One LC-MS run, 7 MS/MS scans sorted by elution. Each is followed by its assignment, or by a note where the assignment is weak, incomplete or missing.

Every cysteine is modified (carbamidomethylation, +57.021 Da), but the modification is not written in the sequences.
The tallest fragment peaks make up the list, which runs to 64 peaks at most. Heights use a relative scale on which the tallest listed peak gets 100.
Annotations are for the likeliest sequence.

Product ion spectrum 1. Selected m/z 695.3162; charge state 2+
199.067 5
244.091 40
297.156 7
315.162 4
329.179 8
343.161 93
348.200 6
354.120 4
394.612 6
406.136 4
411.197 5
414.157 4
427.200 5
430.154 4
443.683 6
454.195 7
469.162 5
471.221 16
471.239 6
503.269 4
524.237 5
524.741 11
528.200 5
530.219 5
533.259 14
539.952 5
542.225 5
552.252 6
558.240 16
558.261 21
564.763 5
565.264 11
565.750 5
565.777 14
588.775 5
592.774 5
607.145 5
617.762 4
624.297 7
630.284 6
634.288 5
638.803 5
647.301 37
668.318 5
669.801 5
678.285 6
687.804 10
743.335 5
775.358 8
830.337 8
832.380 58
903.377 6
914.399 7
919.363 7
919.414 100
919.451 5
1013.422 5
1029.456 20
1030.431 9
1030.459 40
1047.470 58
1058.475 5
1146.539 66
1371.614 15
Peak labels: 533.26 y5; 647.30 y6 +N; 775.36 y7 +Q; 832.38 y8 +G; 919.41 y9 +S; 1047.47 y10 +Q; 524.24 y10++; 1146.54 y11 +V; 244.09 b2 +NE; 343.16 b3 +V; 471.22 b4 +Q; 743.34 b7 +SGQ; 914.40 b9 +NG; 329.18 y3-H2O; 1029.46 y10-H2O; 564.76 y11-H2O++; 565.26 y11-NH3++; 454.20 b4-NH3; 315.16 a3; 430.15 int NGEE
Putative IDs:
1. NEVQSGQNGEEAK (almost certain, 99%)
Explained intensity: 63%

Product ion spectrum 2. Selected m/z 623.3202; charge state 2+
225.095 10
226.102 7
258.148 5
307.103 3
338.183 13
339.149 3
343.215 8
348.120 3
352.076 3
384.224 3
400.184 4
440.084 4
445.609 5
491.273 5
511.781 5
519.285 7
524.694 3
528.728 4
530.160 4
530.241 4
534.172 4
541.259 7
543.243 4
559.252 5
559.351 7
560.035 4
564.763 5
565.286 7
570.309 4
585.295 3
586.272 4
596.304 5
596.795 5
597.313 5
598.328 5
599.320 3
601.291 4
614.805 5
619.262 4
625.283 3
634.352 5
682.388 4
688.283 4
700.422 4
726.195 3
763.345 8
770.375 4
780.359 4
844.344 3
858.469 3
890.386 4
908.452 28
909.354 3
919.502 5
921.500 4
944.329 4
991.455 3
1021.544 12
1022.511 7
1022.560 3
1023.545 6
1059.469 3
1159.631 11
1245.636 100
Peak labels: 780.36 y7; 908.45 y8 +K; 1021.54 y9 +L; 225.10 b2 +SH; 338.18 b3 +L; 763.35 y7-NH3; 614.81 prec-NH3++
Putative IDs:
1. SHLKNTGFADR (highly likely, 90%)
Explained intensity: 19%

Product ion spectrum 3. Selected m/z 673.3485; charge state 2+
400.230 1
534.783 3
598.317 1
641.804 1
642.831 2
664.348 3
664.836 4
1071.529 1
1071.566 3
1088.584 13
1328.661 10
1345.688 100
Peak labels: 1088.58 y8; 1071.57 y8-NH3; 664.35 prec-H2O++; 664.84 prec-NH3++; 1345.69 prec
Putative IDs:
1. AADHTHVRPWR (about even, 60%)
2. anything else (about even, 40%)

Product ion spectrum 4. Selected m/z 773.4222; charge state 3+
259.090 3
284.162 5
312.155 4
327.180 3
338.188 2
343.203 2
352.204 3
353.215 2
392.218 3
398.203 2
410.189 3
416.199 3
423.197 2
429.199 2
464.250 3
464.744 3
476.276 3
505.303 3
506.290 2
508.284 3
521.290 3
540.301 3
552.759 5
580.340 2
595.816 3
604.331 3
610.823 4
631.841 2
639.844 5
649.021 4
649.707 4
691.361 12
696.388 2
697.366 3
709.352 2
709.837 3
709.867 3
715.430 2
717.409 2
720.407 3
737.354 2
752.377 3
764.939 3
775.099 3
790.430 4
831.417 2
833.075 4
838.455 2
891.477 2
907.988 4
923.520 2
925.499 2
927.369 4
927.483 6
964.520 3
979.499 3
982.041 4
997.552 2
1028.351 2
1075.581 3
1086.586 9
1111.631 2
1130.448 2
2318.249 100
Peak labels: 392.22 y4; 505.30 y5 +L; 691.36 y7 +AD; 790.43 y8 +V; 927.48 y9 +H; 464.25 y9++; 1111.63 y11 +AL; 697.37 b7; 540.30 b11++; 604.33 b12++ +Q; 639.84 b13++ +A; 696.39 b14++ +L; 1086.59 b22++; 595.82 b12-NH3++; 2318.25 prec
Putative IDs:
1. LGGEPSRPAITQALHVADLSTGK (highly likely, 90%)
Explained intensity: 54%

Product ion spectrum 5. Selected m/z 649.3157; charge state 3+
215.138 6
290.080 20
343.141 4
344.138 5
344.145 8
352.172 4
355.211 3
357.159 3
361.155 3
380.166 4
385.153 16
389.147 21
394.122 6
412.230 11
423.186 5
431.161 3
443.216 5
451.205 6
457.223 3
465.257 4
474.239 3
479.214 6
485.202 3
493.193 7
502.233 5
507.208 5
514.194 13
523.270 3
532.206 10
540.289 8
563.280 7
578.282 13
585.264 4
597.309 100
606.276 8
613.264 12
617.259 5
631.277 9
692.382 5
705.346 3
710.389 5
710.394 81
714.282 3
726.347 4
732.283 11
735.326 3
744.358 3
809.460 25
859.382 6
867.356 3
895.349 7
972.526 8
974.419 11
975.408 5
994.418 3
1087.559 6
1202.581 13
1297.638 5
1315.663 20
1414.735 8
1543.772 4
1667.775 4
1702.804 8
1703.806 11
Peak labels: 355.21 y3 +HAK; 412.23 y4 +G; 540.29 y5 +Q; 597.31 y6 +G; 710.39 y7 +I; 809.46 y8 +V; 972.53 y9 +Y; 1087.56 y10 +D; 1202.58 y11 +D; 1315.66 y12 +L; 1414.74 y13 +V; 1543.77 y14 +E; 1703.81 y15 +C; 532.21 b4; 631.28 b5 +V; 744.36 b6 +L; 859.38 b7 +D; 974.42 b8 +D; 385.15 b3-H2O; 514.19 b4-H2O; 613.26 b5-H2O; 726.35 b6-H2O; 215.14 a2; 290.08 int CE; 344.15 int LDD; 380.17 int GQGH; 389.15 int CEV; 394.12 int DDY; 443.22 int VLDD; 493.19 int DDYV; 502.23 int ICEV; 507.21 int LDDY
Putative IDs:
1. EICEVLDDYVIGQGHAK (almost certain, 99%)
Explained intensity: 75%

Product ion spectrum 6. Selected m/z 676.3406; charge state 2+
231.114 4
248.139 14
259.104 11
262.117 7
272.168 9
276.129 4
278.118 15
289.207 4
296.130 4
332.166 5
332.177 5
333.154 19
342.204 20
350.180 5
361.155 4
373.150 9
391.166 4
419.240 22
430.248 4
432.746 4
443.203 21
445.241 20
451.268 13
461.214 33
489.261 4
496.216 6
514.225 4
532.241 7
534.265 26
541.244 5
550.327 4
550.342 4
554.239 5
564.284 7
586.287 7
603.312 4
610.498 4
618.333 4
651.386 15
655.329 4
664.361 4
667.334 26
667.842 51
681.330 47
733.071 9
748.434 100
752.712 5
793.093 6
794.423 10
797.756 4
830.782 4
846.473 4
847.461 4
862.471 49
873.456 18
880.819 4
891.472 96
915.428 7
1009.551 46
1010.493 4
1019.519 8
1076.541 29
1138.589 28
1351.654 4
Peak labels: 272.17 y2 +PR; 419.24 y3 +F; 534.27 y4 +D; 681.33 y5 +F; 794.42 y6 +I; 891.47 y7 +P; 1019.52 y8 +Q; 1076.54 y9 +G; 276.13 b2 +QF; 333.15 b3 +G; 461.21 b4 +Q; 332.17 y5-H2O++; 873.46 y7-H2O; 603.31 y10-H2O++; 259.10 b2-NH3; 443.20 b4-H2O; 541.24 b5-NH3; 915.43 b8-H2O; 248.14 a2; 667.33 prec-H2O++; 667.84 prec-NH3++
Putative IDs:
1. QFGQPIFDFPR (almost certain, 99%)
Explained intensity: 49%

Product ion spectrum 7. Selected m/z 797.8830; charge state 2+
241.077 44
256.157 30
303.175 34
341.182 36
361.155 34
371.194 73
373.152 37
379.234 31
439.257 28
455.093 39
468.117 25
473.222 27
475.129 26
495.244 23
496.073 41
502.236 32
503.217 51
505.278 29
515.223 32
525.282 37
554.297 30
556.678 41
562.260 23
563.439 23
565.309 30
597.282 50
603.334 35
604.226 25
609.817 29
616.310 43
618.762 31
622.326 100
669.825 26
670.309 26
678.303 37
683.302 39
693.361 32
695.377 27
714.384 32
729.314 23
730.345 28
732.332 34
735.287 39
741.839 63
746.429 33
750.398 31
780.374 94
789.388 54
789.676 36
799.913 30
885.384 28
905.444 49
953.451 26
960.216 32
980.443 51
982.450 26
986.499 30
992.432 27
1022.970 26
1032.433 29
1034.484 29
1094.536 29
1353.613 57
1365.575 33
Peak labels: 303.18 y3 +AGR; 565.31 y5 +VY; 622.33 y6 +G; 750.40 y7 +Q; 980.44 y9 +DD; 1353.61 y12 +EML; 371.19 b3 +IQE; 502.24 b4 +M; 730.35 b6 +LD; 732.33 y13-H2O++
Putative IDs:
1. IQEMLDDQGVYAGR (almost certain, 99%)
Explained intensity: 20%

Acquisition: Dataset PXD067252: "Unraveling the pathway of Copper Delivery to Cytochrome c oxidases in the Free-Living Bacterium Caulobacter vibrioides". The sample originates from Caulobacter vibrioides NA1000. The sample: strain: NA1000; material: whole cells. The proteins were cleaved with trypsin. Acquisition was done on timsTOF Pro.